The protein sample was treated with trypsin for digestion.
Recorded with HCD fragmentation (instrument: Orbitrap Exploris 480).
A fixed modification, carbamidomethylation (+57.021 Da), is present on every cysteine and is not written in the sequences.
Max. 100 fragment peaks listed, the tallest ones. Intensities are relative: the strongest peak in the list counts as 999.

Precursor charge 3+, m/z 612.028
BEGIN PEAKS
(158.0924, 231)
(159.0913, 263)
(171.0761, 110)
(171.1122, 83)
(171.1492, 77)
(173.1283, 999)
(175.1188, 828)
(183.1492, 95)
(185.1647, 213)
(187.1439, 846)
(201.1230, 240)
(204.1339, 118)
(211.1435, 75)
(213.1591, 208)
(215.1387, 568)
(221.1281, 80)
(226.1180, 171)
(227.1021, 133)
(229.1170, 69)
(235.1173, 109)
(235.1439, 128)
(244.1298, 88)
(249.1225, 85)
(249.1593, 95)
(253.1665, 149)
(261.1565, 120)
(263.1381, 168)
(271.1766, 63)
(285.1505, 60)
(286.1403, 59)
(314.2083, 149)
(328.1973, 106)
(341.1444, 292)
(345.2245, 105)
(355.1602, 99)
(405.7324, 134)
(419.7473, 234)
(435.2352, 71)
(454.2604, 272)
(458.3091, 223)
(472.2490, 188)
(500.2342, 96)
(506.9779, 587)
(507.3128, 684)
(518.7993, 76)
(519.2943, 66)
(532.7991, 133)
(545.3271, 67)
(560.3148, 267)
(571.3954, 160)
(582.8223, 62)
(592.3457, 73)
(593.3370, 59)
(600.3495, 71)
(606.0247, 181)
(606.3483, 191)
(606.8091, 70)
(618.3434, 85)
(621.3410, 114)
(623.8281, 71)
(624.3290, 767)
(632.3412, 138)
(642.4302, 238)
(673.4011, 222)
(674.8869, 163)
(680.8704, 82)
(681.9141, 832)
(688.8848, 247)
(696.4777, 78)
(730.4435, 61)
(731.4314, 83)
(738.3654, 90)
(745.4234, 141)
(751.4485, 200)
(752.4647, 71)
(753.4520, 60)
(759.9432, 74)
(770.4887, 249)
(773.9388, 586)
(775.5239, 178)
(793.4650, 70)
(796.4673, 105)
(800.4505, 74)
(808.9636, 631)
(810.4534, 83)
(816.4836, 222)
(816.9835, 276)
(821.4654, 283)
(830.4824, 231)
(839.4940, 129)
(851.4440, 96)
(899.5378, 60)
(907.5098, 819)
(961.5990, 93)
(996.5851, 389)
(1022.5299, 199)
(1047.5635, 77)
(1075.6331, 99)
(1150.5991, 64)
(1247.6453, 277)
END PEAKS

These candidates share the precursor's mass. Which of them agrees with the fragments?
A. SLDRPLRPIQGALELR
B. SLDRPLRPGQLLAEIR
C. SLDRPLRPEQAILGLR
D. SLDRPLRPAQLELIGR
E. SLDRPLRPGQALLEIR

C, i.e. SLDRPLRPEQAILGLR. Matched ions (b and y): 10 for A, 10 for B, 18 for C, 13 for D and 10 for E.

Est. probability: 99%
Identified fragments: 173.1283 -> a2, 681.9141 -> y12^2+, 175.1188 -> y1, 507.3128 -> y13^3+ iso1, 808.9636 -> y14-NH3^2+, 506.9779 -> y13^3+, 773.9388 -> b14^2+, 996.5851 -> y9, 821.4654 -> b7-NH3, 770.4887 -> y7, 688.8848 -> b12^2+, 201.1230 -> b2, 642.4302 -> y6, 419.7473 -> b7^2+, 158.0924 -> y1-NH3, 830.4824 -> b15^2+, 458.3091 -> y4, 673.4011 -> y12-NH3^2+, 751.4485 -> y13-NH3^2+, 606.3483 -> prec-NH3^3+, 472.2490 -> b4, 606.0247 -> prec-H2O^3+, 571.3954 -> y5, 745.4234 -> b13^2+, 632.3412 -> b11^2+, 227.1021 -> int PE, 532.7991 -> b9^2+, 328.1973 -> y3-NH3, 345.2245 -> y3, 355.1602 -> int PEQ, 183.1492 -> int PL-CO, 171.1122 -> int LG, 1047.5635 -> b9-NH3, 211.1435 -> int PL, 623.8281 -> b11-NH3^2+, 229.1170 -> int LD, 271.1766 -> y2-NH3, 753.4520 -> y7-NH3, 899.5378 -> y8, 593.3370 -> int PLRPE